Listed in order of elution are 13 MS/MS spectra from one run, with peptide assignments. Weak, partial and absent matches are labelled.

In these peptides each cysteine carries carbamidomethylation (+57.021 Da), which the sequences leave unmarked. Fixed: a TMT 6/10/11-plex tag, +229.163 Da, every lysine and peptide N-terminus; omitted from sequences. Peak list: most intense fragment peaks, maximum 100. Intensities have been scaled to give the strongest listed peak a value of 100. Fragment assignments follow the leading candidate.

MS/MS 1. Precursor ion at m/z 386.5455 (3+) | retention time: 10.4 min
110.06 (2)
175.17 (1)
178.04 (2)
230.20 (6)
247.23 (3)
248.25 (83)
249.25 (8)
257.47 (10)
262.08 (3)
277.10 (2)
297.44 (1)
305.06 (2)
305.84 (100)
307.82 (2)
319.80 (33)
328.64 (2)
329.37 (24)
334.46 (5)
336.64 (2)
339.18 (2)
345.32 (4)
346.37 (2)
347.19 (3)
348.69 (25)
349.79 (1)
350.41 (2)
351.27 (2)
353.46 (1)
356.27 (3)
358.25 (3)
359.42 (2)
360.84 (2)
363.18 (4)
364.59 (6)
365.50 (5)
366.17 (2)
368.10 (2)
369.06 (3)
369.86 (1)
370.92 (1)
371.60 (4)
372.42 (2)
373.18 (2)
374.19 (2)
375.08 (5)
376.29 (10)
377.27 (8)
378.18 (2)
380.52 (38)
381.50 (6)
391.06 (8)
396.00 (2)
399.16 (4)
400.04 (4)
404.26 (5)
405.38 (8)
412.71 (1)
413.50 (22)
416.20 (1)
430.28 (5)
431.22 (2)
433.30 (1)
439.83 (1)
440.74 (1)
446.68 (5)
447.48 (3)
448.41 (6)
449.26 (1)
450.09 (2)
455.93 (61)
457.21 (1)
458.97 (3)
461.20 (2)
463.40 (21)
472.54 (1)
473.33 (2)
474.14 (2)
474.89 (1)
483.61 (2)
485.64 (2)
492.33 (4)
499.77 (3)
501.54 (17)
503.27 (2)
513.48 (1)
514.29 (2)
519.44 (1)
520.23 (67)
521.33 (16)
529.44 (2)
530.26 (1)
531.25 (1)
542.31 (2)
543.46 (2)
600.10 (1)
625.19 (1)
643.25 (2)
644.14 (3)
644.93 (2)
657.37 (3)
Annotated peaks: 262.08 (y2), 319.80 (b4²⁺), 329.37 (y6²⁺), 348.69 (b5²⁺), 380.52 (prec-H2O³⁺), 430.28 (b2), 431.22 (b2 13C), 463.40 (y4), 501.54 (b3), 520.23 (y5), 521.33 (y5 13C), 657.37 (y6)
Likeliest peptide: ISAHGNSSR, probability 0.99
Theoretical neutral mass: 1156.6152 Da
Cleavages seen: 5 of 8
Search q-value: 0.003
Specificity: one end was not made by the enzyme

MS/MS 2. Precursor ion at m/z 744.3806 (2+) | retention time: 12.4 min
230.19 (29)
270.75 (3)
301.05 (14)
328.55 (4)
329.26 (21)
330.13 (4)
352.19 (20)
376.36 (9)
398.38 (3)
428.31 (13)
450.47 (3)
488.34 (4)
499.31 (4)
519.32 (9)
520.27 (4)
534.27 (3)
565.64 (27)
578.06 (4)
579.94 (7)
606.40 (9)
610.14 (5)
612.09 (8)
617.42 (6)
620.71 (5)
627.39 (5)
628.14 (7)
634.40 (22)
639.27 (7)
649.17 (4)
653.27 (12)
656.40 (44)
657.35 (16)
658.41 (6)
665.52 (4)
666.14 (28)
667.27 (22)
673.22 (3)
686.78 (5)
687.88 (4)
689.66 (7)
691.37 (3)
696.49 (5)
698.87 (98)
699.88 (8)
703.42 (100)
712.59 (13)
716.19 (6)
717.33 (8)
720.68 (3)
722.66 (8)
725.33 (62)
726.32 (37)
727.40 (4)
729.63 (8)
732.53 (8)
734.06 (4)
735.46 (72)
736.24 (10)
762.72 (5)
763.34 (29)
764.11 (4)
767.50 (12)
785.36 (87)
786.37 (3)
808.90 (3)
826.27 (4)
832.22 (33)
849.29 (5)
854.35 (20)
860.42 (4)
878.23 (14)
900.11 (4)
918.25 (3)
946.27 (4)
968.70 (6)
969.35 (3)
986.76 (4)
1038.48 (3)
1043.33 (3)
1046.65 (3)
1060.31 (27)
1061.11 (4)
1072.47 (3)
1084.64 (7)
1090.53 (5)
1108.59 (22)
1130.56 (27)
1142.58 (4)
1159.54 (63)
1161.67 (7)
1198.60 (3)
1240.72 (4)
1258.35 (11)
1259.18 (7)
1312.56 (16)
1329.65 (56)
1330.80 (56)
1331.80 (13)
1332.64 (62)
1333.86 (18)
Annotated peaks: 329.26 (b1), 376.36 (y1), 428.31 (b2), 617.42 (y4-NH3), 634.40 (y4), 703.42 (b4), 735.46 (prec-H2O²⁺), 785.36 (y5), 786.37 (y5 13C), 854.35 (b5), 1142.58 (y8-NH3), 1159.54 (y8)
Likeliest peptide: VVCDENGSK with a sodium ion in place of a proton (+21.982 Da) (unlocalised), probability 0.90

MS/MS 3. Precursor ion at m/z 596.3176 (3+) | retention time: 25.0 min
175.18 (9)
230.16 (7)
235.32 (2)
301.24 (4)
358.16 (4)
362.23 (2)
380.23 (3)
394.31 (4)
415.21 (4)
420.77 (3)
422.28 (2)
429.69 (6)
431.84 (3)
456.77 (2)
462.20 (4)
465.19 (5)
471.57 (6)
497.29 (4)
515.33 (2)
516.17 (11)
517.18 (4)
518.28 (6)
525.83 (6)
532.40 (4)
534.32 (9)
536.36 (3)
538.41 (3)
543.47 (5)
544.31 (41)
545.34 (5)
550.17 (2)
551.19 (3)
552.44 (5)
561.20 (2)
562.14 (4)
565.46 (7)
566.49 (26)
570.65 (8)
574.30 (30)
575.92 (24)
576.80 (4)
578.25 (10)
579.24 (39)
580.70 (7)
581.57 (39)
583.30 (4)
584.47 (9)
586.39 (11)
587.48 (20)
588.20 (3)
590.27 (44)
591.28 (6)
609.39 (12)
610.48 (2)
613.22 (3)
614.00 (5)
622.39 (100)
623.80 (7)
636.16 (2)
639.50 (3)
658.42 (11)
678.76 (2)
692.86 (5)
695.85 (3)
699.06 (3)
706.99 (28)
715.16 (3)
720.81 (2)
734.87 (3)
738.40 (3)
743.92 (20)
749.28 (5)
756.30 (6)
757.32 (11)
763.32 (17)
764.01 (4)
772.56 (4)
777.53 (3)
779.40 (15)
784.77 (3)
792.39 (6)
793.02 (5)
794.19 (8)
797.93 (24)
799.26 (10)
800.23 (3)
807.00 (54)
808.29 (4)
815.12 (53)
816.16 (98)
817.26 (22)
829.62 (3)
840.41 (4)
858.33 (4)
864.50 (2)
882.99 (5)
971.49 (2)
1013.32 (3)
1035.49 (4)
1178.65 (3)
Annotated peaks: none
Likeliest peptide: no peptide assigned

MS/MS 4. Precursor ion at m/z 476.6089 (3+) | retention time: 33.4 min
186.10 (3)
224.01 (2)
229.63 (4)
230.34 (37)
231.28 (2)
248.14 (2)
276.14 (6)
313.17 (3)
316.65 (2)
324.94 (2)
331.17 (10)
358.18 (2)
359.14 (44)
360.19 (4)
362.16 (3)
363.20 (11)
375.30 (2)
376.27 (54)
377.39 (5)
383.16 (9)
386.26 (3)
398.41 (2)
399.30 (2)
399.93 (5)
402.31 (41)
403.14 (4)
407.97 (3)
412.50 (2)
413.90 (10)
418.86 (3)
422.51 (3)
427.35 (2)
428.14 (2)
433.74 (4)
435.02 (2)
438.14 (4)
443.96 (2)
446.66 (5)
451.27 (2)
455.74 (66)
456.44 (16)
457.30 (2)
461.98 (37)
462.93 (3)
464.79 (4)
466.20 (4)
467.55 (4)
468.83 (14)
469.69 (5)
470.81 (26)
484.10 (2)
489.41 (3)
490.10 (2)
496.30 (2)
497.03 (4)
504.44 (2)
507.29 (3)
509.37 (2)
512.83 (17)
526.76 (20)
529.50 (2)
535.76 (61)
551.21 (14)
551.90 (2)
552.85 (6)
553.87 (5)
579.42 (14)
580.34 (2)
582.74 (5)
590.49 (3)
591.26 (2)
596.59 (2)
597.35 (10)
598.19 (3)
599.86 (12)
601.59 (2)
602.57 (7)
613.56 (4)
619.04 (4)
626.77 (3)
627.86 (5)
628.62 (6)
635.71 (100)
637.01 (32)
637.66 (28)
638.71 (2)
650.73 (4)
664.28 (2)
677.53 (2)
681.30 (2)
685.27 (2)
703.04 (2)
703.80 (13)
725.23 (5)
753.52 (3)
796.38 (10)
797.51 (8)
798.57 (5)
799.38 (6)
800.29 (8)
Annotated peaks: 331.17 (a1), 359.14 (b1), 360.19 (b1 13C), 363.20 (b4²⁺), 376.27 (y1), 377.39 (y1 13C), 413.90 (b5²⁺), 489.41 (y2), 535.76 (y7²⁺), 579.42 (b3-H2O), 580.34 (b3-H2O 13C), 597.35 (b3), 598.19 (b3 13C), 602.57 (y3)
Likeliest peptide: EDTQTLLK + a sodium ion in place of a proton (+21.982 Da) (site open), probability 0.90
Protein's organism: Mus musculus

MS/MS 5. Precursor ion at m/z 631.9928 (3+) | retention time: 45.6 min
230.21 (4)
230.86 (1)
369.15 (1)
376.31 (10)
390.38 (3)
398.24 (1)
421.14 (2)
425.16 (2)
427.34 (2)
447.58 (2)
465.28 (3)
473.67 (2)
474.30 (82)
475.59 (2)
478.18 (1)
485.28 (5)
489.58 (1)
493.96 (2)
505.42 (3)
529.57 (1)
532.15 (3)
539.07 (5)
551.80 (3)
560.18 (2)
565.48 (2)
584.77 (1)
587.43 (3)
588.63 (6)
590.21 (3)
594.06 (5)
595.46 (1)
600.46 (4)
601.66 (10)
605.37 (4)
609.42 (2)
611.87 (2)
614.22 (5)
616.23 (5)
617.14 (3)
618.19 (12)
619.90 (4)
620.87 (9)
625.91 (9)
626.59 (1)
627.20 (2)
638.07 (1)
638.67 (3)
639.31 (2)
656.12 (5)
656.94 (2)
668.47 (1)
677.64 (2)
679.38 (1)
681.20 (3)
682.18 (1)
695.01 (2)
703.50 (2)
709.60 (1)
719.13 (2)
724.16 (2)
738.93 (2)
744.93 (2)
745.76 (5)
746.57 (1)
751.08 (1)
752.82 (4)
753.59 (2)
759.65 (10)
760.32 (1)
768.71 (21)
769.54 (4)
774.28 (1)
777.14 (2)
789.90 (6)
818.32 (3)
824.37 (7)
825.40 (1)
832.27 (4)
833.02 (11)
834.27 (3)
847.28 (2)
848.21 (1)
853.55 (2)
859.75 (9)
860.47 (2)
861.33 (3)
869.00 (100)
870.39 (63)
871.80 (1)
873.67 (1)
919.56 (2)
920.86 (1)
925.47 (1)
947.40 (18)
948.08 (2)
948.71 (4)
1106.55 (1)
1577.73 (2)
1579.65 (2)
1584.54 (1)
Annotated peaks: none
Likeliest peptide: no peptide assigned

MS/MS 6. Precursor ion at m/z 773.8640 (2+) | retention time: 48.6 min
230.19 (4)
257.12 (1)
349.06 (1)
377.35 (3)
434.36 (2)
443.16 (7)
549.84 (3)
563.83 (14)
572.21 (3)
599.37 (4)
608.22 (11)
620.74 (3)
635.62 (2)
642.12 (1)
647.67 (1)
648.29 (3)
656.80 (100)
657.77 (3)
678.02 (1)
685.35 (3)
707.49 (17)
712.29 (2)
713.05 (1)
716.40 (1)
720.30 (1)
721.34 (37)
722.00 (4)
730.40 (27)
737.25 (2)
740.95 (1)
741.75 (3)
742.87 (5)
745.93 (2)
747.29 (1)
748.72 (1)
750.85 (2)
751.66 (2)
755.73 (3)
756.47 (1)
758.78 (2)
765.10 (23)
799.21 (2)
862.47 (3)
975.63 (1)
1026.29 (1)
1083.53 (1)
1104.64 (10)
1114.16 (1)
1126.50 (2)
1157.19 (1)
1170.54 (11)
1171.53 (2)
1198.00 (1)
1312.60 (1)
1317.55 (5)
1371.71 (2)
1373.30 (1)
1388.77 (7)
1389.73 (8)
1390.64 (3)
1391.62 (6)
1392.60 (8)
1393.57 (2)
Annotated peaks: 257.12 (y2), 377.35 (b1), 443.16 (y4), 572.21 (y5), 685.35 (y6), 730.40 (b5-H2O), 765.10 (prec-H2O²⁺), 862.47 (b6), 975.63 (b7), 1104.64 (b8), 1170.54 (y11), 1171.53 (y11 13C)
Likeliest peptide: FGSNINLEADES with a sodium ion in place of a proton (+21.982 Da) (unlocalised), probability 0.90

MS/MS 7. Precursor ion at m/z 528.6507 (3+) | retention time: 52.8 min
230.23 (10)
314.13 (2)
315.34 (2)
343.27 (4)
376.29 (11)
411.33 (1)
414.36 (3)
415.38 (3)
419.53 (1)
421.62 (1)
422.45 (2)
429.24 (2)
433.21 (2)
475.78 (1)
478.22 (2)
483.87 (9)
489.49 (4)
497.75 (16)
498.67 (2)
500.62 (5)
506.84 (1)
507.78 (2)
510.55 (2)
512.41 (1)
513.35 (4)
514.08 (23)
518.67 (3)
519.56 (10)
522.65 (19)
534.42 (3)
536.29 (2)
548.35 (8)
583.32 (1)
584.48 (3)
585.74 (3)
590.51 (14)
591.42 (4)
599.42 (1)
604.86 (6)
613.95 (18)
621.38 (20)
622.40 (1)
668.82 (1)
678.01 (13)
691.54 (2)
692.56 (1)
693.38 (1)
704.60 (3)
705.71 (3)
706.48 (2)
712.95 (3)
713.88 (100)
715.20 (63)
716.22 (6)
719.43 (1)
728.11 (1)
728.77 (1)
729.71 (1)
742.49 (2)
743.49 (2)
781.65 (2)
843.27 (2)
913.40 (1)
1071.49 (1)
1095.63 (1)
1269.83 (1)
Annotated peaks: 343.27 (b1), 376.29 (y1), 414.36 (b2), 489.49 (y2), 497.75 (b8²⁺), 513.35 (b3), 522.65 (prec-H2O³⁺), 548.35 (b9²⁺), 584.48 (b4), 585.74 (y9²⁺), 590.51 (y3), 591.42 (y3 13C), 604.86 (b10²⁺), 621.38 (y10²⁺), 742.49 (b6), 1095.63 (b9)
Likeliest peptide: LAVASATETLK and a sodium ion in place of a proton (+21.982 Da), position not fixed by the fragments, probability 0.90
Protein's organism: Mus musculus

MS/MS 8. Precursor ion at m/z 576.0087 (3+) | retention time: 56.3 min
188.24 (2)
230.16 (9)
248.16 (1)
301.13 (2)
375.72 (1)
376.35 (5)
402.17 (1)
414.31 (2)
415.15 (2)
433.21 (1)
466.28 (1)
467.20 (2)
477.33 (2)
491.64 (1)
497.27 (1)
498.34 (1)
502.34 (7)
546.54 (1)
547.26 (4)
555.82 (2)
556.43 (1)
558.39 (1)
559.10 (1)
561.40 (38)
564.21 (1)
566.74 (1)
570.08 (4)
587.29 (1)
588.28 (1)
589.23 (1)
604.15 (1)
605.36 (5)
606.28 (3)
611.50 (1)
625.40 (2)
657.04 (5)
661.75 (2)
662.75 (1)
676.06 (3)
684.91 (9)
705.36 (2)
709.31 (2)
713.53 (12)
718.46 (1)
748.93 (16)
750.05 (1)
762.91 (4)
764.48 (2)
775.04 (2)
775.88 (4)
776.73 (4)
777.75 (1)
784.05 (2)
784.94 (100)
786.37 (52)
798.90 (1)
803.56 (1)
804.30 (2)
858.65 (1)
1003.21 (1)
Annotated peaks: 230.16 (y2-H2O²⁺), 301.13 (b1), 376.35 (y1), 477.33 (y2), 555.82 (y7²⁺), 561.40 (b8²⁺), 570.08 (prec-H2O³⁺), 605.36 (y3), 657.04 (y9²⁺), 676.06 (b10²⁺), 713.53 (y10²⁺)
Likeliest peptide: ALTTQLIEQTK plus a sodium ion in place of a proton (+21.982 Da), site not determined, probability 0.40 / other, probability 0.60

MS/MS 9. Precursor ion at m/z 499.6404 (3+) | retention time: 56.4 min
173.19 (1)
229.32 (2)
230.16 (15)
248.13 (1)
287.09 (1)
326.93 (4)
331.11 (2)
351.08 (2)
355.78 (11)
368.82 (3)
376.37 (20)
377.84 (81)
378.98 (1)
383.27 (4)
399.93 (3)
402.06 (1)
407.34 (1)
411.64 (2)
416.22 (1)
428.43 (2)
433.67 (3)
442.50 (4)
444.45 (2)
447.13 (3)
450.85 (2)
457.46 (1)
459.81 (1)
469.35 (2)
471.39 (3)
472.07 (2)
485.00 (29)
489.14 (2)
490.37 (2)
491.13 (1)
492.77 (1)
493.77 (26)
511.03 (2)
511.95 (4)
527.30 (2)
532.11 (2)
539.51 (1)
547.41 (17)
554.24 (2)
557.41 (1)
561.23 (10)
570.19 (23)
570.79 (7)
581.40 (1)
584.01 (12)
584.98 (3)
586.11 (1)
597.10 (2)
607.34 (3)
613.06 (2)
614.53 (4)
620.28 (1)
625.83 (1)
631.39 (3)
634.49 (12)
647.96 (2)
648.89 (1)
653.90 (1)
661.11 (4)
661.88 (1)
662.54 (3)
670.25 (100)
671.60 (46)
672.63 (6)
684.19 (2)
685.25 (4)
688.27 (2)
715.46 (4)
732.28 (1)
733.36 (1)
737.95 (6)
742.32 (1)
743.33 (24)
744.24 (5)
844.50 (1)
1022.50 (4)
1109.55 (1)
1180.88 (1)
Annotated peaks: none
Likeliest peptide: unknown

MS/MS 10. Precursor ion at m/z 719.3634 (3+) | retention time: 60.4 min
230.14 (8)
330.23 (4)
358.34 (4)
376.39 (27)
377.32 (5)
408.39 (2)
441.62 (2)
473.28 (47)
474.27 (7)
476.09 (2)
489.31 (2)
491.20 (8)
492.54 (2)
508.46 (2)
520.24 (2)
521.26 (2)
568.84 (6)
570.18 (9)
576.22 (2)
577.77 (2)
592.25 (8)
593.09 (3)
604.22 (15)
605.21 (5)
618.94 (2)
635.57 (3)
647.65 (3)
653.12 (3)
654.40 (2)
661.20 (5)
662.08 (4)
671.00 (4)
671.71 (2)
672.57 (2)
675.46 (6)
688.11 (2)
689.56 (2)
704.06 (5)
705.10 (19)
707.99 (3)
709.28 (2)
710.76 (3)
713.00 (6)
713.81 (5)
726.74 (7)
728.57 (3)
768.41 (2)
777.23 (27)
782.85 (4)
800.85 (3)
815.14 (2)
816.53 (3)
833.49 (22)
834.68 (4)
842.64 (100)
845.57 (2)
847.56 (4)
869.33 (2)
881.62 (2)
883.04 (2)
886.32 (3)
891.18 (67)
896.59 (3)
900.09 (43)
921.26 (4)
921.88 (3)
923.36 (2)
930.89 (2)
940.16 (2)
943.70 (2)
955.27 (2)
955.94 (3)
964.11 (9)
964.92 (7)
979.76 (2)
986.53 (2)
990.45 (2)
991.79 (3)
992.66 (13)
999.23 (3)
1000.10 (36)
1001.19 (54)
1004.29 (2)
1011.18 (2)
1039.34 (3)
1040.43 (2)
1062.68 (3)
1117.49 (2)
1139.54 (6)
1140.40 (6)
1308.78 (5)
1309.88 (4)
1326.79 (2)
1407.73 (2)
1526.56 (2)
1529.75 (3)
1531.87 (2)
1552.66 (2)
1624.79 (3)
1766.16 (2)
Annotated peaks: 330.23 (a1), 376.39 (y1), 377.32 (y1 13C), 473.28 (b2), 491.20 (y2), 570.18 (y8²⁺), 576.22 (a3), 592.25 (y3), 593.09 (y3 13C), 604.22 (b3), 605.21 (b3 13C), 777.23 (y12²⁺), 782.85 (b12²⁺), 833.49 (b13²⁺ or y13-H2O²⁺), 842.64 (y13²⁺), 886.32 (b6), 891.18 (b14²⁺), 900.09 (y14²⁺), 1139.54 (y8)
Likeliest peptide: QDMPNAMPVSELTDK with a sodium ion in place of a proton (+21.982 Da); the site is not settled, probability 0.90
Protein's organism: Homo sapiens

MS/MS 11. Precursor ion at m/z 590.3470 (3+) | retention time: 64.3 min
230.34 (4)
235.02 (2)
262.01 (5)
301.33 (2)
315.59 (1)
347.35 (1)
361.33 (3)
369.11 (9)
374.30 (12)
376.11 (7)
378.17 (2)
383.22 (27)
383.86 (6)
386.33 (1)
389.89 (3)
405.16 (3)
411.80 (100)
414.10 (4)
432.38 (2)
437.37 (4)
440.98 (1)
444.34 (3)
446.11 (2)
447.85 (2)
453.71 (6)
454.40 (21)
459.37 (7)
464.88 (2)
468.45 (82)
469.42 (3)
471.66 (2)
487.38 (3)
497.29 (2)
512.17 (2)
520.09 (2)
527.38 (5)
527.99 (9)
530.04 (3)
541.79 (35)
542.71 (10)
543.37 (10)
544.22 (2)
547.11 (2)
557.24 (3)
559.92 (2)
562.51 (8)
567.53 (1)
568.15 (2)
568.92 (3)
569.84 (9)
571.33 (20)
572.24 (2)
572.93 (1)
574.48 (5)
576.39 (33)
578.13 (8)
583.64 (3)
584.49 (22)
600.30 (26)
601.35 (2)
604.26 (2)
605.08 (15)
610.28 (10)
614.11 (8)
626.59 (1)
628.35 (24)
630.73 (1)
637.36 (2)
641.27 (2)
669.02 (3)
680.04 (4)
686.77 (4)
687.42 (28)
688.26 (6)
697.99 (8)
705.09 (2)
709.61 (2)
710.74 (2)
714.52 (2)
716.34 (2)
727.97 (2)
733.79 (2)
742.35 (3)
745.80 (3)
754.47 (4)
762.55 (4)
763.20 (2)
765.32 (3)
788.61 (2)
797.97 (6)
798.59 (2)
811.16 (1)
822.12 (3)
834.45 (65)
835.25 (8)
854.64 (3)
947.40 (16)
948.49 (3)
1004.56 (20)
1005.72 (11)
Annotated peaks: 383.22 (b5²⁺), 411.80 (b6²⁺), 468.45 (b7²⁺), 527.38 (b3), 541.79 (b8²⁺), 543.37 (y5), 544.22 (y5 13C), 571.33 (y11²⁺), 576.39 (b9-H2O²⁺), 584.49 (prec-H2O³⁺), 600.30 (y6), 601.35 (y6 13C), 605.08 (b10-H2O²⁺), 614.11 (b10²⁺), 628.35 (b4), 687.42 (y7), 688.26 (y7 13C), 697.99 (b12²⁺), 754.47 (b13²⁺), 797.97 (b14²⁺), 834.45 (y8), 947.40 (y9), 948.49 (y9 13C), 1004.56 (y10), 1005.72 (y10 13C)
Likeliest peptide: AILTHGIFSGPAISR, probability 0.99
Theoretical neutral mass: 1768.0198 Da
Cleavages seen: 11 of 14
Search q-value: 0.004
Specificity: one end was not made by the enzyme

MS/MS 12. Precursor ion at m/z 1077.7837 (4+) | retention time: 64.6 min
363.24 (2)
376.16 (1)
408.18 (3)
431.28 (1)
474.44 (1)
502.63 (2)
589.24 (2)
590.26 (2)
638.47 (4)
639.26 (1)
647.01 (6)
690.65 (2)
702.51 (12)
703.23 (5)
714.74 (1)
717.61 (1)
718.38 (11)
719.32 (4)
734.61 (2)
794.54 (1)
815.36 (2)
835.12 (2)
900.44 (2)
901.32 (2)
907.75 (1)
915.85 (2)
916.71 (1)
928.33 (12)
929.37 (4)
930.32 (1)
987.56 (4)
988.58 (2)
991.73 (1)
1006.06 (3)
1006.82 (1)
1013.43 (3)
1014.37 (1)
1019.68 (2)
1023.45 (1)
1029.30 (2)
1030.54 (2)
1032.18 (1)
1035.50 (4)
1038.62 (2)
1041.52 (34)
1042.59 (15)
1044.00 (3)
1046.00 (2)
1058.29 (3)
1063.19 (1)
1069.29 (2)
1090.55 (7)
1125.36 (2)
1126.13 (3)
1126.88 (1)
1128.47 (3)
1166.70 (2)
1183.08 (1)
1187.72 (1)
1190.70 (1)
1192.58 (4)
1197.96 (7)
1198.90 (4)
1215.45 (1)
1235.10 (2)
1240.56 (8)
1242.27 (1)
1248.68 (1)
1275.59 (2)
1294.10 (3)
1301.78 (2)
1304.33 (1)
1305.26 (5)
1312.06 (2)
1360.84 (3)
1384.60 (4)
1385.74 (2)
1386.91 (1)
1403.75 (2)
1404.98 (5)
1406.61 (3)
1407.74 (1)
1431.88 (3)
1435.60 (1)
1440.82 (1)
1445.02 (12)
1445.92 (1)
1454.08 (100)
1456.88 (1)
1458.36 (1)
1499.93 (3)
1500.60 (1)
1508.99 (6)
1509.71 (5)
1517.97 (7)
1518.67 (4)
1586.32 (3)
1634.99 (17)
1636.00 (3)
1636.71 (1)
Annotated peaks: 589.24 (b5), 702.51 (b12²⁺), 718.38 (b6), 719.32 (b6 13C), 815.36 (b7), 928.33 (b8), 929.37 (b8 13C), 987.56 (y18²⁺), 1041.52 (b9), 1042.59 (b9 13C), 1240.56 (y22²⁺ or y33³⁺), 1403.75 (b12), 1406.61 (y13), 1407.74 (y13 13C), 1445.02 (y26-NH3²⁺)
Likeliest peptide: SGGASEPLLPHQPSLETQLYCGQAEGGSEGPSTSGTLK and a sodium ion in place of a proton (+21.982 Da), position not fixed by the fragments, probability 0.90
Protein's organism: Mus musculus

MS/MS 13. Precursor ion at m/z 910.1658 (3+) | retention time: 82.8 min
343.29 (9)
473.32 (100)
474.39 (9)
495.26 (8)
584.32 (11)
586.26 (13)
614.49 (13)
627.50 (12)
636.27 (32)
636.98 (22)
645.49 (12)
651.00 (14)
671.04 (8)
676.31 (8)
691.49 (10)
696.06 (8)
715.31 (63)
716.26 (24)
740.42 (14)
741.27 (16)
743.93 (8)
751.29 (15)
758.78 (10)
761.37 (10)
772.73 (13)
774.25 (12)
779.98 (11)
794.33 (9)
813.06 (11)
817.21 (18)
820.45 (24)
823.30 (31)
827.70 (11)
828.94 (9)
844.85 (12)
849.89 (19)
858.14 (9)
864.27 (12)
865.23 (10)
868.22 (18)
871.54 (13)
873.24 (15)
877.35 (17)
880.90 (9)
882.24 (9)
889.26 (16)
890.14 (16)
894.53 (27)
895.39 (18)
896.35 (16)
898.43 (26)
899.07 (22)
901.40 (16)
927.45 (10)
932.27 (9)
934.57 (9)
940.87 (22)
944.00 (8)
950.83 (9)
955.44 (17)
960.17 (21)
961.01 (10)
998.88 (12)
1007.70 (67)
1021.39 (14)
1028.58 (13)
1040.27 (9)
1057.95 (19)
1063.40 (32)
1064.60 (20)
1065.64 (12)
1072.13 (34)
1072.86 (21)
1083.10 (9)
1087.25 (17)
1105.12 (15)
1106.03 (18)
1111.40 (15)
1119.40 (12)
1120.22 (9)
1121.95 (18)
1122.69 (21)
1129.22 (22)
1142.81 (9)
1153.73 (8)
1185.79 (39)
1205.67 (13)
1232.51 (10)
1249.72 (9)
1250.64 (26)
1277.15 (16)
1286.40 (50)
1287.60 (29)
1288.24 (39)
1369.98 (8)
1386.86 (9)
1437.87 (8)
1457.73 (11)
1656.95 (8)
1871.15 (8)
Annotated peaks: none
Likeliest peptide: none found

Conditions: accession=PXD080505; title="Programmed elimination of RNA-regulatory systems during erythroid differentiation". The study covers Homo sapiens and Mus musculus. Sorted reticulocytes lysed in urea, reduced/alkylated, chloroform-methanol precipitated, Trypsin/LysC digested, TMT labeled, pooled, basic pH reversed-phase fractionated (12 fractions), nanoLC on Accucore C18, Orbitrap Lumos/Ascend with FAIMS in SPS-MS3 mode. Recorded for this sample: material: sorted blood reticulocytes; method: TMT multiplexed, SPS-MS3 with FAIMS; fraction: BPRP fraction 12. The digestion used trypsin. Spectra were acquired by CID fragmentation. Expect fragment mass errors of up to 0.5 m/z.